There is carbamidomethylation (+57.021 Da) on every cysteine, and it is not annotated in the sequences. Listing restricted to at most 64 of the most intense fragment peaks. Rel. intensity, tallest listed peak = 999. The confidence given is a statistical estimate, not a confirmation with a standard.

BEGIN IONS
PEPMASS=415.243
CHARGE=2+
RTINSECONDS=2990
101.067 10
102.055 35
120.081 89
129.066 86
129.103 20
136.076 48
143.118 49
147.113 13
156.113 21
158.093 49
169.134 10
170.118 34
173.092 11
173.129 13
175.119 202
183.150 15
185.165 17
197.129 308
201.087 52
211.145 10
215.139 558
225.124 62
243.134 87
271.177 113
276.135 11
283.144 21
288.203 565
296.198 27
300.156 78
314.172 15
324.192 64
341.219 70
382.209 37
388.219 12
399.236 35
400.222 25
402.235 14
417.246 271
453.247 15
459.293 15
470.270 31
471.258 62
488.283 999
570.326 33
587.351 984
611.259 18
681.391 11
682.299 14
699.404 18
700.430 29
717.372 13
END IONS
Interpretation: EIVAEIR
Probability: 99%
PTMs: none
Calculated monoisotopic mass: 828.4705 Da
Bond coverage: 6 of 6
Precursor neutral mass: 828.471 Da
Residues the ladder does not order: none
What each peak is: 102.055 is a1; 158.093 is y1-17; 173.092 is int(AE-28); 175.119 is y1; 201.087 is int(AE); 215.139 is a2; 225.124 is b2-18; 243.134 is b2; 271.177 is y2-17; 288.203 is y2; 300.156 is int(VAE); 314.172 is int(AEI); 324.192 is b3-18; 399.236 is y3-18; 400.222 is y3-17; 417.246 is y3; 470.270 is y4-18; 471.258 is y4-17; 488.283 is y4; 570.326 is y5-17; 587.351 is y5; 700.430 is y6

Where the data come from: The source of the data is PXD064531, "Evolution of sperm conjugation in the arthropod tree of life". The sample: organism: Cuerna striata; material: spermatostyles (pooled from several males); extract: SDS-PAGE gel slice, in-gel tryptic digest; fraction: gel slice 3. Protein digestion was performed with trypsin. Spectra from Orbitrap Fusion Lumos.